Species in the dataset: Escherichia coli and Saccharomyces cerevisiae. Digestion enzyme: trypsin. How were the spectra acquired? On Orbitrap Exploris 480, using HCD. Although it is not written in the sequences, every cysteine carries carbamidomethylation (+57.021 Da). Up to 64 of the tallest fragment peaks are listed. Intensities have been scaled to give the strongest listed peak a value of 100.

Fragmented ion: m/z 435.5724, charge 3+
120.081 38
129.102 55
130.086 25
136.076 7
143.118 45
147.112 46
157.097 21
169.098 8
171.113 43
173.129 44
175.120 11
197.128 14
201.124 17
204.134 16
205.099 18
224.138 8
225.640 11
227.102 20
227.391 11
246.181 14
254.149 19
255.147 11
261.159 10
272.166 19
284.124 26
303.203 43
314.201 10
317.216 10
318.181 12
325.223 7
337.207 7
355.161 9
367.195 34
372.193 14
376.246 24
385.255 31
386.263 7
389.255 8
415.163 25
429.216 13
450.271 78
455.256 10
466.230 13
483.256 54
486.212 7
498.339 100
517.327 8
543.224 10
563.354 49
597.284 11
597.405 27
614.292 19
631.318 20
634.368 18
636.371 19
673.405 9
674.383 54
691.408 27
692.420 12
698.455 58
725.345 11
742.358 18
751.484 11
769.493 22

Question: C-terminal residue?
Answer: Lysine, written K.

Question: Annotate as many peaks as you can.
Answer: 120.081 (immonium F), 129.102 (y1-H2O), 130.086 (y1-NH3), 147.112 (y1), 225.640 (y4 2+), 246.181 (y2), 284.124 (PEG internal), 303.203 (y3), 318.181 (IFG internal), 355.161 (APEG internal), 415.163 (PEGM internal), 450.271 (y4), 466.230 (b5-NH3), 483.256 (b5), 543.224 (PEGMQ internal), 563.354 (y5), 614.292 (b6), 674.383 (y6-NH3), 691.408 (y6), 742.358 (b7)

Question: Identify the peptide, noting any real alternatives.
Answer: KAPEGMQIFGVK (0.99)

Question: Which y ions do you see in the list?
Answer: y1, y2, y3, y4, y5 and y6.

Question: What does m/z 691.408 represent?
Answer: The peak at m/z 691.408 comes from y6, that is, the last 6 residues (QIFGVK), charge 1+.